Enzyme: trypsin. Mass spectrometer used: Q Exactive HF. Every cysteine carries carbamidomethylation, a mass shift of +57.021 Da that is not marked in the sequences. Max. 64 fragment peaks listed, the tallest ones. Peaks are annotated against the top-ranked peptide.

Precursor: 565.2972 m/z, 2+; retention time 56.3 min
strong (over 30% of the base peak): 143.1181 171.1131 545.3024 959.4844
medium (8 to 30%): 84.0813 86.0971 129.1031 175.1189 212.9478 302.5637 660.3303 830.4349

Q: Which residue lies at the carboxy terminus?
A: Arginine, R.

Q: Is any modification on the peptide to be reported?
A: Modifications to report: none.

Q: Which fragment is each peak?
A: 175.1189 = y1 +R; 545.3024 = y5; 660.3303 = y6 +D; 830.4349 = y8 +GL; 959.4844 = y9 +E; 171.1131 = b2 +AV; 143.1181 = a2; 86.0971 = immonium L/I

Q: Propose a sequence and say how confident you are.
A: AVEGLDAAIDR
Estimated confidence: 0.99

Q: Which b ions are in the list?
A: b2.

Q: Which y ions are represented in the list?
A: y1, y5, y6, y8 and y9.

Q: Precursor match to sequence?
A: The m/z calculates to 565.2960, so the error is +2.1 ppm.

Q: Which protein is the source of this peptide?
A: Methylisocitrate lyase (prpB, A0A4Y3QP70, Microbacterium testaceum), residues 166 to 176; it is shared, with other genes numbering 1.